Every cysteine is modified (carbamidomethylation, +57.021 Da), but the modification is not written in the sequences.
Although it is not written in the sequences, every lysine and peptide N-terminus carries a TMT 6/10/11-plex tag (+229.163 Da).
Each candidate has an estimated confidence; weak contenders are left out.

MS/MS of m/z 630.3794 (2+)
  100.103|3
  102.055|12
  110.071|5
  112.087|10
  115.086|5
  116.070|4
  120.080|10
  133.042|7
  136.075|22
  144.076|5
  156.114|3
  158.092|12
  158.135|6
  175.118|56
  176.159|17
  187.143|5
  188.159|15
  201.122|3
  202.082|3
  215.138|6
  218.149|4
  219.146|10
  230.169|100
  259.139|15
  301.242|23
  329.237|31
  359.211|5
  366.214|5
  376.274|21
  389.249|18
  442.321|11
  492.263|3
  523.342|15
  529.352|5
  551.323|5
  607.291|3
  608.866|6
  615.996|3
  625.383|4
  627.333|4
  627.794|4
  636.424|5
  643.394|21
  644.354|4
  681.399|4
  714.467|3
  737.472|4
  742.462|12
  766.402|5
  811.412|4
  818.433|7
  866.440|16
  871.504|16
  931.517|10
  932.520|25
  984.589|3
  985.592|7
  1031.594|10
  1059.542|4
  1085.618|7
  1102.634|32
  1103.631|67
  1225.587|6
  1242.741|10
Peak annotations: 175.118 y1 +R, 389.249 y3 +LT, 818.433 y7, 931.517 y8 +L, 329.237 b1 +V, 442.321 b2 +L, 529.352 b3 +S, 643.394 b4 +N, 742.462 b5 +V, 871.504 b6 +E, 984.589 b7 +L, 158.092 y1-NH3, 259.139 y2-NH3, 625.383 b4-H2O, 301.242 a1, 714.467 a5, 102.055 imm. E, 112.087 imm. R-NH3, 230.169 cleaved tag
Suggested sequence: VLSNVELTR
Confidence: very strong
Could also be: n/a
Modifications: only the fixed ones
Chemical formula: C52[13C]4H99N14[15N]O17
Calculated mass: 1258.7448 Da
Precursor mass error: -0.4 ppm
Bond coverage: 8 of 8
Neutral mass: 1258.744 Da
Order taken from the database: none

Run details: The sample was taken from Nematostella vectensis. Experimental condition: material: decellularized mesoglea (extracellular matrix). Peptides were produced with trypsin as the protease. Analysis was carried out on Q Exactive.